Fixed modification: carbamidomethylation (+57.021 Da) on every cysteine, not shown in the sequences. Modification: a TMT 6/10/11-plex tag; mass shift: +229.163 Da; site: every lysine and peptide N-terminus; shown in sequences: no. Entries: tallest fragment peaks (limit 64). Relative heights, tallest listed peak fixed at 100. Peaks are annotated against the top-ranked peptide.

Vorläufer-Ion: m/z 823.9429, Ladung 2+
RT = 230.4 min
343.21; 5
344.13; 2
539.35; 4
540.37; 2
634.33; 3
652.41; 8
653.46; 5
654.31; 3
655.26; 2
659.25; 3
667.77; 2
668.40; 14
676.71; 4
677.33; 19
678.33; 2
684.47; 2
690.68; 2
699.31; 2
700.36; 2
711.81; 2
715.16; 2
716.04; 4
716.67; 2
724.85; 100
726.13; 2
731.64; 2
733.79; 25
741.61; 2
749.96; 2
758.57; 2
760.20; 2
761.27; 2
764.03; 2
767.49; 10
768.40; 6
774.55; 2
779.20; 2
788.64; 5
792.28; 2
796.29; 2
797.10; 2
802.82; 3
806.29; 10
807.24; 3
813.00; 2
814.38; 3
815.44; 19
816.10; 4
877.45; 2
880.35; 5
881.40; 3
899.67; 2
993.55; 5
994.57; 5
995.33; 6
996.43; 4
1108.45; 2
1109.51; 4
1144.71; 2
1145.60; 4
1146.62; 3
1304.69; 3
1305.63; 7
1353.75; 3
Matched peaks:
880.35: y8
995.33: y9 +D
1108.45: y10 +I
1304.69: y12 +PV
343.21: b1 +L
539.35: b3 +PV
652.41: b4 +I
767.49: b5 +D
993.55: b7 +PE
634.33: b4-H2O
540.37: b3 isotope
768.40: b5 isotope
881.40: y8 isotope
996.43: y9 isotope
Peptide: LPVIDPESGNTLY
Conf.: moderate, 75%
Not ruled out: none
Measured neutral mass: 1645.871 Da

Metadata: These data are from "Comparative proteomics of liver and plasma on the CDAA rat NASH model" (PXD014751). The material is from Rattus norvegicus. Experimental condition: strain: Han Wistar (RjHan:WI); time: 12 weeks on diet; diet: CDAA and CSAA animals mixed in one TMT plex. The peptides come from proteins digested with trypsin. Instrument and fragmentation method: Orbitrap Fusion Lumos, CID. Low-resolution MS/MS; allow 0.5 m/z on fragment masses.